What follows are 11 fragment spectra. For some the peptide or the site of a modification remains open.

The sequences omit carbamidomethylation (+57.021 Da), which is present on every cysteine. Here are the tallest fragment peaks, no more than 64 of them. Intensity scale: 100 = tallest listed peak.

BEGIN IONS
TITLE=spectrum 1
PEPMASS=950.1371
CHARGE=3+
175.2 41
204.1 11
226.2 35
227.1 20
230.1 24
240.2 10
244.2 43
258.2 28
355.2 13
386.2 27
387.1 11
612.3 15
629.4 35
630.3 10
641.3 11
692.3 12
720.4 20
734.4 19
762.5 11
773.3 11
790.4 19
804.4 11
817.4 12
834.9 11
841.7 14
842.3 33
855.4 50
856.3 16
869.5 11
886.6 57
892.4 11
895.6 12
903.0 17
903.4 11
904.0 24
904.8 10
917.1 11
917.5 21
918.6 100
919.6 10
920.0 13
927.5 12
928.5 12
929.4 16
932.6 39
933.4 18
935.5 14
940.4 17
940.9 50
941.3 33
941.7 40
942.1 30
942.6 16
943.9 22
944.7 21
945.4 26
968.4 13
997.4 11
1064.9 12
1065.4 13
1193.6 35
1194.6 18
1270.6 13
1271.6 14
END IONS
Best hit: VPEPCHPKVPEPCQPKVPE(me)PCQPK
Assignment confidence: 0.20
Alternatives: VPEPCHPKVPEPCQPK(me)VPEPCQPK (confidence 0.05)
Positional isomers that this scan does not fully resolve.
Peaks accounted for (top candidate): y2-H2O 226.2 | y2 244.2 | y3-NH3 355.2 | y5-NH3 612.3 | y5 629.4 | y5 isotope 630.3 | a6 692.3 | b6 720.4 | b20 3+ 773.3 | y13 2+ 790.4 | b7 817.4 | y7 869.5 | y15 2+ 903.0 | b8-H2O 927.5 | b8-NH3 928.5 | b16 2+ 940.9 | b8 945.4 | y8 968.4 | y18 2+ 1065.4 | y10 1193.6 | y10 isotope 1194.6 | b11 1270.6

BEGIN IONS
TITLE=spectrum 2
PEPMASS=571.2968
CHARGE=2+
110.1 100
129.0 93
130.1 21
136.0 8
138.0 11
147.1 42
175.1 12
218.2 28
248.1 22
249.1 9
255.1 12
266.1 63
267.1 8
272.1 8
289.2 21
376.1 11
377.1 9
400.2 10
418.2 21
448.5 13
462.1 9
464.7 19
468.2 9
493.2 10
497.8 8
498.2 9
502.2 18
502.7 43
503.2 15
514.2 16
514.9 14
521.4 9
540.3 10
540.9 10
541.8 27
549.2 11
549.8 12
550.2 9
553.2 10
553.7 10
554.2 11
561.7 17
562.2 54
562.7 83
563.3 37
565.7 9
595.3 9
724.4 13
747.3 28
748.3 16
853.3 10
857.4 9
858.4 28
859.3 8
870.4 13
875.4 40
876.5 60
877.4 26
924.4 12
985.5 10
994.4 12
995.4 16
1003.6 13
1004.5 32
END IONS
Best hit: HKQ(deam)SLEEAAK
Assignment confidence: 0.90
Peaks accounted for: y1-H2O 129.0 | y1 147.1 | y2 218.2 | b2-H2O 248.1 | b2 266.1 | y3-NH3 272.1 | y3 289.2 | y4-H2O 400.2 | y4 418.2 | y9 2+ 502.7 | parent-H2O 2+ 562.7 | b5 595.3 | b6 724.4 | y7 747.3 | y7 isotope 748.3 | b7 853.3 | y8-H2O 858.4 | y8-H2O isotope 859.3 | y8 876.5 | y8 isotope 877.4 | b8 924.4 | b9 995.4 | y9 1004.5

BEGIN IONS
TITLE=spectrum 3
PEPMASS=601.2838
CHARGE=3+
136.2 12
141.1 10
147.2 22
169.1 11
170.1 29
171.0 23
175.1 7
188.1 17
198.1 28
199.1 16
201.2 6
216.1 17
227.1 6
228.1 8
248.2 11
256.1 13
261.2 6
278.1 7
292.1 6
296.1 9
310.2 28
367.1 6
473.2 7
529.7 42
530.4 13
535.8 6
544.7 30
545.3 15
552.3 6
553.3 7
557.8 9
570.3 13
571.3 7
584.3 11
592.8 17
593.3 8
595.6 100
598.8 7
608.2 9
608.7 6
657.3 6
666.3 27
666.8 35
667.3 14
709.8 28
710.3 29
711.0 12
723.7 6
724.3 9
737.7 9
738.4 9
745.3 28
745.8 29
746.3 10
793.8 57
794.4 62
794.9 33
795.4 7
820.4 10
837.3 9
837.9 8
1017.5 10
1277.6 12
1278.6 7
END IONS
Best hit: QSPASPE(me)RDYSPYYK
Assignment confidence: 0.35
Alternatives: QSPASPER(me)DYSPYYK (confidence 0.35); QSPASPERD(me)YSPYYK (confidence 0.20)
Positional isomers that this scan does not fully resolve.
Peaks accounted for (top candidate): imm Y 136.2 | y1 147.2 | a2 188.1 | b2-H2O 198.1 | b2 216.1 | y2-H2O 292.1 | b3-NH3 296.1 | y2 310.2 | b4-NH3 367.1 | y3 473.2 | y13 3+ 529.7 | y4-H2O 552.3 | y4-NH3 553.3 | y4 570.3 | parent-H2O 3+ 595.6 | y5 657.3 | y10 2+ 666.8 | y11 2+ 710.3 | y12 2+ 745.8 | y13 2+ 794.4 | y6 820.4 | y14 2+ 837.3

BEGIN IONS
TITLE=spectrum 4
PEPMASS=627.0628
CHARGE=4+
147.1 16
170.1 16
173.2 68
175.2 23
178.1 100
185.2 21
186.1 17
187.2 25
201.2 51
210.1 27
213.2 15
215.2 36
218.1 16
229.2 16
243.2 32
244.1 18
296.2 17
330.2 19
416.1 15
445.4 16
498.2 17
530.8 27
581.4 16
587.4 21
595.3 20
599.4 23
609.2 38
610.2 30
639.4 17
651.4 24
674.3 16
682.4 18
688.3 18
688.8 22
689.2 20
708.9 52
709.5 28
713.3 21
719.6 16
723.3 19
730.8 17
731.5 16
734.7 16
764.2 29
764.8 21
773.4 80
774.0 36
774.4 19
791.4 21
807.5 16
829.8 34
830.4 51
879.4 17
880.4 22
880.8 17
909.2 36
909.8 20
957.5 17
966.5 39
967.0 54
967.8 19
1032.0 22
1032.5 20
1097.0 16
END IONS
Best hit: ISIEMN(deam)GTLEDQLSHLKQYER
Assignment confidence: 0.98
Peaks accounted for: a2 173.2 | y1 175.2 | b2 201.2 | b3-H2O 296.2 | y8 2+ 530.8 | y9 2+ or y14 3+ 587.4 | y4 595.3 | y10 2+ 651.4 | b6 689.2 | y11 2+ 708.9 | y5 or b13 2+ 723.3 | y12 2+ 773.4 | y13 2+ 829.8 | y14 2+ 880.4 | y15 2+ 909.2 | y16 2+ 966.5 | y17 2+ 1032.0 | y18 2+ 1097.0

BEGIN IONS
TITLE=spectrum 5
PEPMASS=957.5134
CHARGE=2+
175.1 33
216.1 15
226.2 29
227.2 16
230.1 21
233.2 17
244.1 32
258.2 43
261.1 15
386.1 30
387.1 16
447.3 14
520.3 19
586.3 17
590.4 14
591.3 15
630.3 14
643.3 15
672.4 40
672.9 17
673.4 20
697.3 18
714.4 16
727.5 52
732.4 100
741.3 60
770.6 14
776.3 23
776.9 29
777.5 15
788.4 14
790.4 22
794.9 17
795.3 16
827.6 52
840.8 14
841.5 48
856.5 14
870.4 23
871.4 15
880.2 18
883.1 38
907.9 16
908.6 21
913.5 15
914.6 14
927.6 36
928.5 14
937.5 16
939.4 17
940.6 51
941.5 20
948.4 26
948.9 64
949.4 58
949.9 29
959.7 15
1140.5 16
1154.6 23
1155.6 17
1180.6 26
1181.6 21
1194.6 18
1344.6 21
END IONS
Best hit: FLNEQKNLHSE(me)ISGKR
Assignment confidence: 0.60
Alternatives: FLNE(me)QKNLHSEISGKR (confidence 0.20)
Positional isomers that this scan does not fully resolve.
Peaks accounted for (top candidate): y1 175.1 | a2 233.2 | b2 261.1 | y4 447.3 | a6 732.4 | y13 2+ 770.6 | y7 790.4 | y14 2+ 827.6 | b7-H2O 856.5 | y8 927.6 | y8 isotope 928.5 | parent-H2O 2+ 948.9 | parent-NH3 2+ 949.4 | y10 1154.6 | y10 isotope 1155.6 | b10-NH3 1194.6

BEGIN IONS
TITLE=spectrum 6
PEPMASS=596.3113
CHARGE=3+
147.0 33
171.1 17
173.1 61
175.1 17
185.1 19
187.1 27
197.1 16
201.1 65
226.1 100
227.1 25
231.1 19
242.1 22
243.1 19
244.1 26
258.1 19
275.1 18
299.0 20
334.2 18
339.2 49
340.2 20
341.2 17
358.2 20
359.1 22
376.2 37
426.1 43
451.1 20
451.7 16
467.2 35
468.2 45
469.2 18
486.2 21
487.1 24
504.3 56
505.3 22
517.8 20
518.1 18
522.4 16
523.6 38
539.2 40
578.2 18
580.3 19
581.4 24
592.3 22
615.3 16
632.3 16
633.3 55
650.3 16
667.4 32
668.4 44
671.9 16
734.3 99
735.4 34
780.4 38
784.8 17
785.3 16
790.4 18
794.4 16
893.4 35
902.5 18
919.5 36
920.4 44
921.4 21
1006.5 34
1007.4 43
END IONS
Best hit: ISPQIQLSGQ(deam)TEQTQK
Assignment confidence: 0.85
Alternatives: ISPQIQ(deam)LSGQTEQTQK (confidence 0.10)
Positional isomers that this scan does not fully resolve.
Peaks accounted for (top candidate): y1 147.0 | a2 173.1 | b2 201.1 | y2-NH3 258.1 | y2 275.1 | y3-H2O 358.2 | y3 376.2 | b4 426.1 | y4 504.3 | y4 isotope 505.3 | b5 539.2 | b11 2+ 578.2 | y5-H2O 615.3 | y5 633.3 | b6-NH3 650.3 | b6 667.4 | y6 734.3 | y6 isotope 735.4 | b7 780.4 | y14 2+ 794.4 | y8 920.4 | y8 isotope 921.4 | y9 1007.4

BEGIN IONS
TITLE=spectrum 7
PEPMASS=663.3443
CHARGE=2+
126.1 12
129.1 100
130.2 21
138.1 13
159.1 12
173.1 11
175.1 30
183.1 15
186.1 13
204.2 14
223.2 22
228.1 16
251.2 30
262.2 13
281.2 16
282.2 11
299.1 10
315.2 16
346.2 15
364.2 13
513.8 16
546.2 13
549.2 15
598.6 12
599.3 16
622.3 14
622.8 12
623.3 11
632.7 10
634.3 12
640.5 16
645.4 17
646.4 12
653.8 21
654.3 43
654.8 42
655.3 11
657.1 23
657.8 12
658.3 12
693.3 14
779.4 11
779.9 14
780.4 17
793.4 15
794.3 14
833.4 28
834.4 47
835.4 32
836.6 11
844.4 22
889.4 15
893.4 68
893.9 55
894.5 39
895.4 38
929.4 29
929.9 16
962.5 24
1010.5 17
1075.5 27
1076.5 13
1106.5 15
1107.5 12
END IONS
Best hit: HLIKEAGDAESR
Assignment confidence: 0.99
Peaks accounted for: y1 175.1 | a2 223.2 | b2 251.2 | y2 262.2 | b3-H2O 346.2 | b3 364.2 | y6 634.3 | parent-H2O 2+ 654.3 | y8 834.4 | y8 isotope 835.4 | y9 962.5 | y10 1075.5 | y10 isotope 1076.5

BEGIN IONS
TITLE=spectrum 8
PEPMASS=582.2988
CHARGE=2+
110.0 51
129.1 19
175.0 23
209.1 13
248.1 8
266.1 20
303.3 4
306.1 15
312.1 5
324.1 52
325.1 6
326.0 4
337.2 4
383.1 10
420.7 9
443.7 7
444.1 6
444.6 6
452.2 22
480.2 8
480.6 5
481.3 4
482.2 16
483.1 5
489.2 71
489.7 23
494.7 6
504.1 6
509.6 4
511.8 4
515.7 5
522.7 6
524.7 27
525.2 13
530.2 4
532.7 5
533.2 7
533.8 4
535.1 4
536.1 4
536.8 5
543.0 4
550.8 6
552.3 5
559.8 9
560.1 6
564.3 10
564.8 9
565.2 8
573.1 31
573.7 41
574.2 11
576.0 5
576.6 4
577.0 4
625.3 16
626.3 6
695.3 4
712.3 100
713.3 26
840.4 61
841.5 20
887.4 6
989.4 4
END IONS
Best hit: DAHKSE(me)VAHR
Assignment confidence: 0.90
Peaks accounted for: imm H 110.0 | y1 175.0 | b3-H2O 306.1 | y2 312.1 | b3 324.1 | y3 383.1 | y7 2+ 420.7 | b4 452.2 | y4 482.2 | y4 isotope 483.1 | y8 2+ 489.2 | y9 2+ 524.7 | parent-H2O 2+ 573.1 | y5 625.3 | y5 isotope 626.3 | y6-NH3 695.3 | y6 712.3 | y6 isotope 713.3 | y7 840.4 | y7 isotope 841.5 | b9 989.4

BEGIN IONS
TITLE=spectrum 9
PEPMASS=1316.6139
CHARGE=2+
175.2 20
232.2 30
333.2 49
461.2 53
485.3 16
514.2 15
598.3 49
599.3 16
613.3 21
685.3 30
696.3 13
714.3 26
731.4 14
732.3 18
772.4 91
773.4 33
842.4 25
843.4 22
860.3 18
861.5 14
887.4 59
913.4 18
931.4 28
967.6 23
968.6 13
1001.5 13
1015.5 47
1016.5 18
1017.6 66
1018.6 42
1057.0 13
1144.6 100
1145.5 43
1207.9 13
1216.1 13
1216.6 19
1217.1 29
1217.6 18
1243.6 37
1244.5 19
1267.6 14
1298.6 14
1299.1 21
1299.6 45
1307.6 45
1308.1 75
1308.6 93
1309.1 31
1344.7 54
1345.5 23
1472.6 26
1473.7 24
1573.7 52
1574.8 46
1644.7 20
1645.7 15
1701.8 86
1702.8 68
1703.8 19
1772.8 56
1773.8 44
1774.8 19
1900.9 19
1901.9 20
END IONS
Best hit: VTGSGTQTQAGATQTVEQDSSHQTGR
Assignment confidence: 0.99
Peaks accounted for: y1 175.2 | y2 232.2 | y3 333.2 | y4 461.2 | b6-H2O 485.3 | y5 598.3 | y5 isotope 599.3 | b7-H2O 613.3 | y6 685.3 | b8-H2O 714.3 | b8 732.3 | y7 772.4 | y7 isotope 773.4 | b9-H2O 842.4 | b9 860.3 | y8 887.4 | b10-H2O 913.4 | b10 931.4 | y19 2+ 1001.5 | y9 1015.5 | y9 isotope 1016.5 | y10 or y22 2+ 1144.6 | y24 2+ 1216.6 | y11 1243.6 | y11 isotope 1244.5 | y25 2+ 1267.6 | parent-H2O 2+ 1308.1 | y12 1344.7 | y12 isotope 1345.5 | y13 1472.6 | y13 isotope 1473.7 | y14 1573.7 | y14 isotope 1574.8 | y15 1644.7 | y15 isotope 1645.7 | y16 1701.8 | y16 isotope 1702.8 | y17 1772.8 | y17 isotope 1773.8 | y18 1900.9 | y18 isotope 1901.9

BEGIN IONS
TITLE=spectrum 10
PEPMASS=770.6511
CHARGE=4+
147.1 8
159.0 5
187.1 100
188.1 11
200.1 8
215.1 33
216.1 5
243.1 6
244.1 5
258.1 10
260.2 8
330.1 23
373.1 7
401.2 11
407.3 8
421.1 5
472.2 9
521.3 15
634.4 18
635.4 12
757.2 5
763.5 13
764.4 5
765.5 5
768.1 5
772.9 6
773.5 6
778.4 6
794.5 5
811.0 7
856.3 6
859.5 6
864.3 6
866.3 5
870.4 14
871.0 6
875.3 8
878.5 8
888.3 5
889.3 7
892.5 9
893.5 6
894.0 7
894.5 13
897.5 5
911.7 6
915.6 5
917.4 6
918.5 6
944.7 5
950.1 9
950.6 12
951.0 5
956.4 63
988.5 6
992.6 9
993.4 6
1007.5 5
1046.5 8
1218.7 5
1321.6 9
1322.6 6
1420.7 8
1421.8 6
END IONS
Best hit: no reliable match

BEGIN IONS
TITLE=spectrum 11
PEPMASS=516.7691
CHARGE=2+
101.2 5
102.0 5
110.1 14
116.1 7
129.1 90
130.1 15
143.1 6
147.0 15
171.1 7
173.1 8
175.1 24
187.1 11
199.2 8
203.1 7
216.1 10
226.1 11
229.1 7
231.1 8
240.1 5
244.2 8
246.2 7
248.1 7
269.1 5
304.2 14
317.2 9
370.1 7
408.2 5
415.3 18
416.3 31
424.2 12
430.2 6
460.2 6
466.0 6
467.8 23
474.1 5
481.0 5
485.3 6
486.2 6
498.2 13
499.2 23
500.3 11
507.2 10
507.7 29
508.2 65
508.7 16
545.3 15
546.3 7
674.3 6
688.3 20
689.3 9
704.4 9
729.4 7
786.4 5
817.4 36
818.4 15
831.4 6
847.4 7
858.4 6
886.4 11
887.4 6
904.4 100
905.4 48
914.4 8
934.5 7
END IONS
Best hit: KSEE(me)EVAAR
Assignment confidence: 0.65
Alternatives: KSE(me)EEVAAR (confidence 0.10); KSEEE(me)VAAR (confidence 0.10)
Positional isomers that this scan does not fully resolve.
Peaks accounted for (top candidate): a1 101.2 | y1 175.1 | b2-NH3 199.2 | b2 216.1 | y2-NH3 229.1 | y2 246.2 | y3 317.2 | y4 416.3 | a4 460.2 | parent-H2O 2+ 508.2 | y5 545.3 | y5 isotope 546.3 | y6 688.3 | y6 isotope 689.3 | y7 817.4 | y7 isotope 818.4 | b8 858.4 | y8-H2O 886.4 | y8 904.4 | y8 isotope 905.4

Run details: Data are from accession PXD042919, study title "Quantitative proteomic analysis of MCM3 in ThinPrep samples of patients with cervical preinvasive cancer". Sampled organism(s): Homo sapiens. Pilot clinical proteomics study testing whether proteins measured in residual ThinPrep cervical cytology samples (notably MCM3 and EVPL) can discriminate women with no lesion (NILM), ASC-US and low-grade lesion or worse (≥LSIL). These runs are the label-free DDA shotgun analyses of individual patient ThinPrep samples, measured in monthly batches on two Orbitrap instruments; targeted PRM was used for quantification. Proteins were digested with trypsin. Expect fragment mass errors of up to 0.5 m/z.